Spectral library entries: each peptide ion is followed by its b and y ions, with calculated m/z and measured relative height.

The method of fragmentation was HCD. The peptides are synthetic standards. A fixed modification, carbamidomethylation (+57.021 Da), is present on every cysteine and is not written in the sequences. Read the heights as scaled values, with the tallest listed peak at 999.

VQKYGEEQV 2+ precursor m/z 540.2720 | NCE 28
(118.0863 98) (y1)
(228.1343 719) (b2)
(246.1448 148) (y2)
(356.2292 53) (b3)
(375.1874 44) (y3)
(417.7032 86) (b7 2+)
(481.7325 269) (b8 2+)
(490.7378 101) (y8 2+)
(519.2925 91) (b4)
(561.2515 33) (y5)
(576.3140 21) (b5)
(705.3566 98) (b6)
(724.3148 162) (y6)
(834.3992 270) (b7)
(852.4098 999) (y7)
(962.4578 203) (b8)
(980.4683 239) (y8)

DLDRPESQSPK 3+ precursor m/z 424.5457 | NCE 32
(147.1128 62) (y1)
(229.1183 45) (b2)
(244.1656 331) (y2)
(273.6477 2) (y5 2+)
(331.1976 95) (y3)
(344.1452 2) (b3)
(386.6954 39) (y7 2+)
(407.1905 7) (b7 2+)
(459.2562 15) (y4)
(464.7460 281) (y8 2+)
(500.2463 18) (b4)
(522.2595 999) (y9 2+)
(546.2882 64) (y5)
(563.2622 2) (b10 2+)
(578.8015 79) (y10 2+)
(675.3308 18) (y6)
(726.3417 4) (b6)
(772.3835 156) (y7)
(813.3737 3) (b7)

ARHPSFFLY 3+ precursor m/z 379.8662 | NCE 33
(182.0812 999) (y1)
(183.1059 41) (b3 2+)
(228.1455 149) (b2)
(275.1483 699) (b5 2+)
(348.6824 179) (b6 2+)
(365.2044 566) (b3)
(422.2166 94) (b7 2+)
(549.2892 356) (b5)
(696.3576 997) (b6)
(843.4260 315) (b7)

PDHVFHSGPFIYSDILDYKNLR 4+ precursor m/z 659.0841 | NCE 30
(175.1190 199) (y1)
(213.0870 180) (b2)
(347.2057 540) (y5 2+)
(350.1459 193) (b3)
(367.1745 346) (b6 2+)
(402.2459 292) (y3)
(404.7192 140) (y6 2+)
(410.6905 355) (b7 2+)
(439.2012 127) (b8 2+)
(449.2143 116) (b4)
(461.2613 359) (y7 2+)
(487.7276 82) (b9 2+)
(517.8033 268) (y8 2+)
(530.3409 257) (y4)
(561.2618 573) (b10 2+)
(575.3168 147) (y9 2+)
(586.3138 329) (y14 3+)
(596.2827 180) (b5)
(605.3210 98) (y15 3+)
(609.3018 105) (b16 3+)
(617.8038 690) (b11 2+)
(618.8328 478) (y10 2+)
(634.3316 113) (y16 3+)
(680.0179 202) (y17 3+)
(693.4042 452) (y5)
(699.3355 128) (b12 2+)
(700.3644 767) (y11 2+)
(729.0407 120) (y18 3+)
(733.3416 153) (b6)
(756.9065 500) (y12 2+)
(800.3650 857) (b14 2+)
(807.7499 170) (y20 3+)
(808.4312 999) (y6)
(830.4407 175) (y13 2+)
(846.0922 135) (y21 3+)
(877.3951 148) (b8)
(878.9670 326) (y14 2+)
(907.4778 232) (y15 2+)
(921.5153 519) (y7)
(950.9938 178) (y16 2+)
(1236.6583 121) (y10)
(1399.7216 180) (y11)

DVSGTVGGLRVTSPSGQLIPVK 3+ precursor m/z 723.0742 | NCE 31
(147.1128 153) (y1)
(215.1026 543) (b2)
(246.1812 42) (y2)
(302.1347 121) (b3)
(343.2340 980) (y3)
(359.1561 43) (b4)
(456.3181 83) (y4)
(460.2038 83) (b5)
(469.7871 155) (y9 2+)
(513.3031 23) (y10 2+)
(559.2722 24) (b6)
(569.4021 20) (y5)
(691.4117 32) (y13 2+)
(747.9537 41) (y14 2+)
(776.4645 125) (y15 2+)
(804.9752 772) (y16 2+)
(841.5142 38) (y8)
(854.5094 389) (y17 2+)
(905.0333 110) (y18 2+)
(933.5440 302) (y19 2+)
(938.5670 102) (y9)
(942.5003 27) (b10)
(977.0600 999) (y20 2+)
(1025.5990 50) (y10)
(1026.5942 35) (y21 2+)
(1142.6165 37) (b12)
(1229.6484 40) (b13)

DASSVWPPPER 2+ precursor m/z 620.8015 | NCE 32
(175.1190 70) (y1)
(187.0713 91) (b2)
(274.1034 44) (b3)
(298.1635 32) (y5 2+)
(304.1616 4) (y2)
(361.1354 48) (b4)
(391.2032 26) (y6 2+)
(401.2143 22) (y3)
(460.2038 60) (b5)
(498.2671 113) (y4)
(595.3198 999) (y5)
(646.2831 61) (b6)
(743.3359 16) (b7)
(781.3992 505) (y6)
(880.4676 58) (y7)
(967.4996 38) (y8)
(1054.5316 15) (y9)

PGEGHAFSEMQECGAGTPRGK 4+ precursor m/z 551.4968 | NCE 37
(147.1128 61) (y1)
(153.1009 20) (y4 3+)
(155.0815 83) (b2)
(204.1343 47) (y2)
(229.1477 45) (y4 2+)
(239.6059 408) (b5 2+)
(275.1244 159) (b6 2+)
(284.1241 69) (b3)
(308.1823 45) (y6 2+)
(341.1456 46) (b4)
(343.7008 71) (y7 2+)
(348.6586 87) (b7 2+)
(360.2354 33) (y3)
(372.2116 65) (y8 2+)
(392.1747 137) (b8 2+)
(452.2269 105) (y9 2+)
(456.6960 671) (b9 2+)
(457.2881 653) (y4)
(478.2045 304) (b5)
(516.7482 45) (y10 2+)
(522.2162 299) (b10 2+)
(549.2416 246) (b6)
(558.3358 124) (y5)
(586.2455 156) (b11 2+)
(615.3573 999) (y6)
(646.2977 65) (y12 2+)
(650.7668 61) (b12 2+)
(686.3944 337) (y7)
(696.3100 204) (b7)
(743.4158 897) (y8)
(754.3350 34) (y14 2+)
(783.3420 67) (b8)
(903.4465 412) (y9)
(912.3846 472) (b9)
(1032.4891 149) (y10)
(1043.4250 199) (b10)
(1160.5477 31) (y11)
(1171.4836 35) (b11)
(1300.5262 32) (b12)

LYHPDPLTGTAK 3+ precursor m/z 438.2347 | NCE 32
(147.1128 514) (y1)
(218.1499 300) (y2)
(256.1368 44) (b4 2+)
(277.1547 33) (b2)
(313.6503 341) (b5 2+)
(319.1976 97) (y3)
(344.2054 67) (y7 2+)
(362.1767 81) (b6 2+)
(376.2191 384) (y4)
(414.2136 463) (b3)
(450.2453 38) (y9 2+)
(477.2667 999) (y5)
(518.7747 69) (y10 2+)
(548.2771 43) (b10 2+)
(590.3508 103) (y6)
(626.2933 588) (b5)
(687.4036 221) (y7)
(723.3461 342) (b6)
(836.4301 70) (b7)
(899.4833 117) (y9)

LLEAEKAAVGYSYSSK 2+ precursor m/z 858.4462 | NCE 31
(147.1128 161) (y1)
(227.1754 999) (b2)
(234.1448 471) (y2)
(321.1768 573) (y3)
(356.2180 504) (b3)
(427.2551 319) (b4)
(484.2402 121) (y4)
(556.2977 133) (b5)
(571.2722 337) (y5)
(734.3356 139) (y6)
(745.3621 395) (y14 2+)
(755.4298 375) (b7)
(791.3570 792) (y7)
(826.4669 150) (b8)
(890.4254 333) (y8)
(925.5353 180) (b9)
(961.4625 630) (y9)
(1032.4996 737) (y10)
(1160.5946 521) (y11)

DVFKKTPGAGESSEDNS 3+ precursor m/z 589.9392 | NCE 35
(106.0499 815) (y1)
(215.1026 999) (b2)
(220.0928 293) (y2)
(335.1198 44) (y3)
(360.2080 19) (b6 2+)
(362.1711 195) (b3)
(408.7343 15) (b7 2+)
(437.2451 29) (b8 2+)
(472.7636 52) (b9 2+)
(490.2660 59) (b4)
(565.7957 354) (b11 2+)
(609.3117 376) (b12 2+)
(618.3610 143) (b5)
(652.8277 227) (b13 2+)
(717.3490 279) (b14 2+)
(719.4086 342) (b6)
(774.8625 615) (b15 2+)
(831.8839 76) (b16 2+)
(873.4828 29) (b8)
(944.5200 58) (b9)
(1001.5414 30) (b10)
(1130.5841 35) (b11)

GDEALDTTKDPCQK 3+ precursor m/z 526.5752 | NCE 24
(147.1128 66) (y1)
(173.0557 418) (b2)
(302.0983 145) (b3)
(373.1354 73) (b4)
(438.7158 60) (y7 2+)
(486.2195 46) (b5)
(489.2397 121) (y8 2+)
(532.2548 335) (y4)
(546.7531 424) (y9 2+)
(603.2952 897) (y10 2+)
(638.8137 885) (y11 2+)
(647.2817 43) (y5)
(703.3350 999) (y12 2+)

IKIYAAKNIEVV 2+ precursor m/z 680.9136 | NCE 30
(118.0863 114) (y1)
(217.1547 423) (y2)
(242.1863 999) (b2)
(346.1973 42) (y3)
(355.2704 548) (b3)
(451.7766 62) (b8 2+)
(508.3186 90) (b9 2+)
(518.3337 140) (b4)
(572.8398 600) (b10 2+)
(589.3708 138) (b5)
(622.3741 524) (b11 2+)
(624.3715 249) (y11 2+)
(660.4079 200) (b6)
(701.4192 114) (y6)
(772.4564 168) (y7)
(788.5029 76) (b7)
(843.4935 216) (y8)
(902.5458 88) (b8)
(1006.5568 478) (y9)
(1015.6299 192) (b9)
(1119.6409 441) (y10)
(1144.6725 400) (b10)
(1243.7408 47) (b11)

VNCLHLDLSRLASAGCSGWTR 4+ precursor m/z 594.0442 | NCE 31
(175.1190 312) (y1)
(214.1186 117) (b2)
(276.1666 165) (y2)
(303.6534 34) (y5 2+)
(374.1493 50) (b3)
(383.6687 74) (y6 2+)
(462.2459 284) (y3)
(487.2333 29) (b4)
(493.9294 42) (b13 3+)
(519.2674 572) (y4)
(536.6156 40) (b15 3+)
(606.2994 700) (y5)
(629.6478 331) (y17 3+)
(661.3559 89) (b11 2+)
(667.3425 116) (y18 3+)
(696.8745 126) (b12 2+)
(704.8411 118) (y13 2+)
(720.6861 432) (y19 3+)
(737.3763 81) (b6)
(740.3904 230) (b13 2+)
(758.7004 999) (y20 3+)
(761.3832 210) (y14 2+)
(766.3301 78) (y6)
(775.9090 106) (b14 2+)
(804.4197 342) (b15 2+)
(818.8967 371) (y15 2+)
(823.3516 91) (y7)
(852.4033 41) (b7)
(875.4387 402) (y16 2+)
(884.4351 54) (b16 2+)
(943.9681 375) (y17 2+)
(981.4207 58) (y9)
(1000.5102 114) (y18 2+)